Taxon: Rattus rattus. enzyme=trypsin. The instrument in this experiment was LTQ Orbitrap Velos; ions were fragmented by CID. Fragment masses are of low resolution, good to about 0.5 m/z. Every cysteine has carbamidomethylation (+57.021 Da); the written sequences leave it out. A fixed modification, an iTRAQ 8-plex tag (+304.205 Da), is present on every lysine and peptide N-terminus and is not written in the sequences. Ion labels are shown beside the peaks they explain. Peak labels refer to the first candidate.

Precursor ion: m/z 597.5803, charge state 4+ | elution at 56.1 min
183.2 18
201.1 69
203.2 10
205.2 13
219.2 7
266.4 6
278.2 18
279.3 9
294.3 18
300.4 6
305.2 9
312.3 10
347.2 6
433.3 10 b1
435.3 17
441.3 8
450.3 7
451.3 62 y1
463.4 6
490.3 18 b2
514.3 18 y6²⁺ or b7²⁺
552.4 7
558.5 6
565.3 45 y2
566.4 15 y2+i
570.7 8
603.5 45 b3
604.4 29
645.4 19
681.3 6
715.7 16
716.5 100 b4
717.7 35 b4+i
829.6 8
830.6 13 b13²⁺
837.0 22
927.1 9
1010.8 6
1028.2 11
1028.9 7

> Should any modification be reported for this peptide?
No, there is none to report.

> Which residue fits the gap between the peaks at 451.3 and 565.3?
The gap equals 114.0 and corresponds to asparagine (N), which has a residue mass of 114.0.

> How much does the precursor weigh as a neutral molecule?
Applying (m/z − 1.00728) × 4 yields 2386.292 Da.

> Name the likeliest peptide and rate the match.
QGLLPLTFADPSDYNK 99%